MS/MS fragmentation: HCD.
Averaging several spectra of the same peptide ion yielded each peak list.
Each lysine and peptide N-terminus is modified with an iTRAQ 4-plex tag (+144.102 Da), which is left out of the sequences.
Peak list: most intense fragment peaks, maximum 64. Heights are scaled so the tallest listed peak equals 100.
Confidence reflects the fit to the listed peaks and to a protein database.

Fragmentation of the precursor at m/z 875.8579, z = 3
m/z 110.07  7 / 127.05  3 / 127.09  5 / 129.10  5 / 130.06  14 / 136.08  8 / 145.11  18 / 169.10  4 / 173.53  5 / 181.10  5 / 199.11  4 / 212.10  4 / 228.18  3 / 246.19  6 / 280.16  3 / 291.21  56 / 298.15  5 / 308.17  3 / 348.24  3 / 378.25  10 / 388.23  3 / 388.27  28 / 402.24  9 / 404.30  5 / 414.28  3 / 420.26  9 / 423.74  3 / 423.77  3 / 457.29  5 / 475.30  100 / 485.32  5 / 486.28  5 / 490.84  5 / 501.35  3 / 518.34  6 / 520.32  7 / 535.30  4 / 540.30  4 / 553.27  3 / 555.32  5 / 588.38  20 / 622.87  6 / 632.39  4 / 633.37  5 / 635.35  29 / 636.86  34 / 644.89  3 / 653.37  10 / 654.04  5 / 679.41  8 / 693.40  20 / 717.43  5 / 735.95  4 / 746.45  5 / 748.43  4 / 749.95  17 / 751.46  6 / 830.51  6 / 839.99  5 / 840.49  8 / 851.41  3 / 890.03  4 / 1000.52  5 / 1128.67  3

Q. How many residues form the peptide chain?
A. 19 residues long.

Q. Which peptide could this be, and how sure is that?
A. YLVDLHDKILPTVLEIPSK
Confidence: firm, 99%

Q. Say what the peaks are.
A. immonium H (110.07) | immonium Y (136.08) | intact tag (145.11) | int(PT-H2O) (181.10) | int(PT) (199.11) | y1 (291.21) | b1 (308.17) | y2 (378.25) | int(DK) (388.23) | y3-H2O (457.29) | y3 (475.30) | b3 (520.32) | int(PTVLE) (540.30) | y4 (588.38) | b4 (635.35) | b8++ (636.86) | b9++ (693.40) | y5 (717.43) | b5 (748.43) | b10++ (749.95) | y6 (830.51) | b12-H2O++ (839.99) | b12-NH3++ (840.49) | b7 (1000.52)

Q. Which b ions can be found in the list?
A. b1, b3, b4, b5, b7, b8, b9 and b10.

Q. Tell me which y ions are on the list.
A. y1, y2, y3, y4, y5 and y6.

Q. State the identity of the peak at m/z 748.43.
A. The identity of the m/z 748.43 peak is b5: the first 5 residues (YLVDL), charge 1+.